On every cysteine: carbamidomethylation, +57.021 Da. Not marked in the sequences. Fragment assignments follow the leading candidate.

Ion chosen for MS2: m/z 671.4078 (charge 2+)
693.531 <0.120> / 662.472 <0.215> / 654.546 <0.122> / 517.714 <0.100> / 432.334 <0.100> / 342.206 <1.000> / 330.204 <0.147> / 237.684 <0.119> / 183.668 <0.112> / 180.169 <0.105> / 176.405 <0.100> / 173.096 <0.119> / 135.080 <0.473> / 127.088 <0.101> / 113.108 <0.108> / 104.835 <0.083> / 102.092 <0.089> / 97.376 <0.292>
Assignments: 342.21: b3
Rank 1: VIELGRTIRER
Reliability: about even, 60%
Measured neutral mass: 1340.801 Da

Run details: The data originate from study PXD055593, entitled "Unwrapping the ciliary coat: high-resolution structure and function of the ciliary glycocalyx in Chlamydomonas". Species of origin: Chlamydomonas reinhardtii. Sample details: strain: M32; genotype: wild type; material: isolated cilia. Peptides were produced with trypsin as the protease. Mass spectrometer Q Exactive HF, fragmentation HCD.